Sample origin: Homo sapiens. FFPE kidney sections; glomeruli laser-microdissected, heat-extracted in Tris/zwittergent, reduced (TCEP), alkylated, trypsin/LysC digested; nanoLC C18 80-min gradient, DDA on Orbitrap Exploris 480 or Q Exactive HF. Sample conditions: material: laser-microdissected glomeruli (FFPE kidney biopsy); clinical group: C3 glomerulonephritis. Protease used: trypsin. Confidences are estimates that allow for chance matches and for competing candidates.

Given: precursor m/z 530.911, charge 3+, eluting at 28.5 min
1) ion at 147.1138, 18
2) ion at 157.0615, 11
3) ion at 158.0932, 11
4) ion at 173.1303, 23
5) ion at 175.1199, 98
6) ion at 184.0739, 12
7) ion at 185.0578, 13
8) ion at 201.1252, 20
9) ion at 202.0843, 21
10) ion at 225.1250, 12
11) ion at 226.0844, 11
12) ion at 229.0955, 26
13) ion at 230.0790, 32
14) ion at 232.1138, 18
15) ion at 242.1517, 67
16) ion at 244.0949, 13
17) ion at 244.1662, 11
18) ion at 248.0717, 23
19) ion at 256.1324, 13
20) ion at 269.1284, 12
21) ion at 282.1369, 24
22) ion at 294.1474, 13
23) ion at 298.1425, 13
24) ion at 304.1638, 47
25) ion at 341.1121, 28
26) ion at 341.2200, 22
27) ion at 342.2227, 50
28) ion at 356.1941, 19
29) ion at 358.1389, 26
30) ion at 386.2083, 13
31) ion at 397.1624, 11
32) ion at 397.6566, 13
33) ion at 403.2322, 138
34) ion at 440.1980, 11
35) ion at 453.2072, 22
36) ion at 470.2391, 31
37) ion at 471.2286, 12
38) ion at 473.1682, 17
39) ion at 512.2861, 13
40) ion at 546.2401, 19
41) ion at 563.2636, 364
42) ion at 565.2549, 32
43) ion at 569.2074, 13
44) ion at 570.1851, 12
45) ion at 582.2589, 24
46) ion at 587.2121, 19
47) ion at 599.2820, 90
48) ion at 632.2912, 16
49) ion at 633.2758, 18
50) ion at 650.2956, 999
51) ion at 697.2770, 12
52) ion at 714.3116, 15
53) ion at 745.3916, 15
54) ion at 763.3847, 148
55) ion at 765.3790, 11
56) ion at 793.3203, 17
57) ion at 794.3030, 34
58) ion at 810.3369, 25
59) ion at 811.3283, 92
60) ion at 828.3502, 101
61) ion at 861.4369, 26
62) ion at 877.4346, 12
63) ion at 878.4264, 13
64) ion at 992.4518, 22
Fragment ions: 175.1199 (y1 +R); 304.1638 (y2 +E); 403.2322 (y3 +V); 563.2636 (y4 +C(cam)); 282.1369 (y4++); 650.2956 (y5 +S); 763.3847 (y6 +I); 992.4518 (y8 +N(deam)N); 242.1517 (b2 +LQ); 356.1941 (b3 +N); 470.2391 (b4 +N); 599.2820 (b5 +E); 714.3116 (b6 +N(deam)); 828.3502 (b7 +N); 158.0932 (y1-NH3); 386.2083 (y3-NH3); 546.2401 (y4-NH3); 632.2912 (y5-H2O); 633.2758 (y5-NH3); 225.1250 (b2-NH3); 453.2072 (b4-NH3); 582.2589 (b5-NH3); 697.2770 (b6-NH3); 810.3369 (b7-H2O); 811.3283 (b7-NH3); 173.1303 (IS-CO internal); 201.1252 (IS internal); 202.0843 (N(deam)N-CO internal); 226.0844 (NE-H2O internal); 229.0955 (NN internal); 230.0790 (N(deam)N internal); 244.0949 (NE internal); 248.0717 (SC(cam) internal); 358.1389 (NNE internal); 473.1682 (NNEN(deam) internal)
Peptide: LQNNEN(deam)NISC(cam)VER, probability 95%
Modified residues: deamidation on N6 and carbamidomethylation on C10
Chemical formula: C62H103N21O26S
Calculated monoisotopic mass: 1589.7104 Da
Explained intensity: 84%
Cleavages seen: 11 of 12
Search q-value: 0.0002
Observed mass: 1589.711 Da
Stretches of unproven order: L1-Q2